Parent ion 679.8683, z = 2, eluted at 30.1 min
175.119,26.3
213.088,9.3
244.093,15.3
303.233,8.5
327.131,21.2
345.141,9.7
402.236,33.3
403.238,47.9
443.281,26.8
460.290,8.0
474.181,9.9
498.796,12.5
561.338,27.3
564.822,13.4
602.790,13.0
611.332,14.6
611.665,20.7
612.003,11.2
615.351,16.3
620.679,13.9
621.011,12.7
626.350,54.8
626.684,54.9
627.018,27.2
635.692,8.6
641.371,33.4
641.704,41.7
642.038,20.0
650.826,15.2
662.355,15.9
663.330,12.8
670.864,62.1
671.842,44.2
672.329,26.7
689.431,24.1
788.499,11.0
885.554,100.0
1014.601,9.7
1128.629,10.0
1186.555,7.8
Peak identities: 175.119 y1+ +R, 460.290 y3+ +K(+56.03)T, 561.338 y4+ +T, 689.431 y5+ +K, 788.499 y6+ +V, 885.554 y7+ +P, 443.281 y7++, 1014.601 y8+ +E, 1128.629 y9+ +N, 564.822 y9++, 615.351 y10++ +T, 345.141 b3+ +ETN, 474.181 b4+ +E, 498.796 y8-H2O++, 213.088 b2-H2O+, 327.131 b3-H2O+, 670.864 precursor-H2O++, 244.093 internal NE
Ranked matches:
1. ETNEPVKTK(+56.03)TR [0.90]
Modified residues: propionylation on K9
Chemical formula: C57H99N17O21
Monoisotopic mass: 1357.7201 Da
Mass error: +1.4 ppm
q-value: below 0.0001
Taxon: Homo sapiens
Observed mass: 1357.722 Da
Order not fixed by the main ion series: K9-T10

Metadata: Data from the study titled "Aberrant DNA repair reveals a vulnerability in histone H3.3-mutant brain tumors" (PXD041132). The analysed material came from Homo sapiens. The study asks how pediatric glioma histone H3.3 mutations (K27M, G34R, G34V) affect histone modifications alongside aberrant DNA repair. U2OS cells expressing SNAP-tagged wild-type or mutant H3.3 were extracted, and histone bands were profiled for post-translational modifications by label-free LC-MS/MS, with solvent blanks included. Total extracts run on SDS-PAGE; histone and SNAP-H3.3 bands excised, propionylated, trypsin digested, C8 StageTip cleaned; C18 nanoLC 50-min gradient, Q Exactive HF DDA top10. Recorded for this sample: strain: U2OS; material: cells (histone gel bands from total extract). Enzymatic digestion was performed using trypsin. Note that the data were acquired on Q Exactive HF with HCD fragmentation.